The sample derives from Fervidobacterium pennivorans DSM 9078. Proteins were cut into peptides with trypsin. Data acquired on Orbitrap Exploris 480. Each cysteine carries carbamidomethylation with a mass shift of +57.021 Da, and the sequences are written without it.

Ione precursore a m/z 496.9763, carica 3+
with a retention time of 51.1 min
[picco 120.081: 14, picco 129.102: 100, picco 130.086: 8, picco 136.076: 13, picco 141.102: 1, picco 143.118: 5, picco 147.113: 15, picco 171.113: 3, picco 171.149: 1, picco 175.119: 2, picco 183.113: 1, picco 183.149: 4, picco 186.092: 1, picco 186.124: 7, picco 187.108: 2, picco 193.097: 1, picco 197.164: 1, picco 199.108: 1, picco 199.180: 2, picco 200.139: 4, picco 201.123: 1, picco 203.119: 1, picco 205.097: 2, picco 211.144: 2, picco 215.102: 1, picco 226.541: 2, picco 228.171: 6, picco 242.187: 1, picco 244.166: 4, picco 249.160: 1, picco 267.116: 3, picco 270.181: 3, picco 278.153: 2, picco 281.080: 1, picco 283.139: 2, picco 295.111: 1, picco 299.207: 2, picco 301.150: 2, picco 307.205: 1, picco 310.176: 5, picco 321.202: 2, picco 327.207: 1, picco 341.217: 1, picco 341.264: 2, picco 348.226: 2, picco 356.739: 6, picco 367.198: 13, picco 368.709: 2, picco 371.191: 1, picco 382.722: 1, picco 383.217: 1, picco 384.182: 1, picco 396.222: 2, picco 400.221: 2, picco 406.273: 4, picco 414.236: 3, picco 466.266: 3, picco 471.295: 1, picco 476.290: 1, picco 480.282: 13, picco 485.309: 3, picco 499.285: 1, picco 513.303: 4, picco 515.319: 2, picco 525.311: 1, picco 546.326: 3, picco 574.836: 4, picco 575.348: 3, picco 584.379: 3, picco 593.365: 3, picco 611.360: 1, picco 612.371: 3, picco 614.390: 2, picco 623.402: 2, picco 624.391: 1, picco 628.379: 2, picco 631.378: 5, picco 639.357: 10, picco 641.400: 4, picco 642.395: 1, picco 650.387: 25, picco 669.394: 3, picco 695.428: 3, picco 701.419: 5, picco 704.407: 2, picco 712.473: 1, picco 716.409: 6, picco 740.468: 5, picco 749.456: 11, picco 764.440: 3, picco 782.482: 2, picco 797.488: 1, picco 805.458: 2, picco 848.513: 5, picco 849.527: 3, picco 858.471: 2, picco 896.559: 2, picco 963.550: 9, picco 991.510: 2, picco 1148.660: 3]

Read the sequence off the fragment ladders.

The precursor's neutral mass is 1487.907 Da, given m/z 496.9763 and charge 3+.

For the y series, read from the C-terminus and start from water plus a proton (19.018):
y1 147.113: +128.095 = K
y2 310.176: +163.063 = Y
y3 367.198: +57.022 = G
y4 480.282: +113.084 = L/I
y5 593.365: +113.083 = L/I
y6 650.387: +57.022 = G
y7 749.456: +99.069 = V
y9 963.550: +214.094 = a gap that fits D + V (order open)
y11 1148.660: +185.110 = a gap that fits G + K (order open)
Delta (MH+ - last y): 340.25 = an unresolved gap

b ladder as read from the N-terminus, with a proton (1.007) as the base:
b2 228.171: +227.164 = a gap that fits K + V (order open)
b? 641.400: +413.229 = an unresolved gap
b? 740.468: +99.068 = V
b? 896.559: +156.091 = a gap that fits R, or G + V (order open)

Given the precursor mass, the b ion at 228.171 and the y ion at 1148.660 break bonds that are 113.09 apart: L/I
Given the precursor mass, the b ion at 641.400 and the y ion at 963.550 break bonds that are 115.03 apart: D

Reading, N- to C-terminus: (227.164 Da)L(185.110 Da)DVVGLLGYK (unresolved stretches are given as masses). Each L may be isoleucine.

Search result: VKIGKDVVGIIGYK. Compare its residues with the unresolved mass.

227.164 = VK (calculated 227.163)
185.110 = GK (calculated 185.116)
Whole peptide: calculated 1487.908 Da, measured 1487.907.

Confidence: 99%
Ion assignments:
147.113 y1
310.176 y2
367.198 y3
480.282 y4
593.365 y5
650.387 y6
749.456 y7
963.550 y9
546.326 y10^2
1148.660 y11
574.836 y11^2
631.378 y12^2
695.428 y13^2
228.171 b2
641.400 b6
321.202 b6^2
740.468 b7
896.559 b9
129.102 y1-H2O
130.086 y1-NH3
211.144 b2-NH3
712.473 a7
270.181 internal-VGI
299.207 internal-KIG
301.150 internal-GKD
341.217 internal-GIIG
371.191 internal-DVVG
400.221 internal-GKDV
414.236 internal-IGKD
136.076 imm(Y)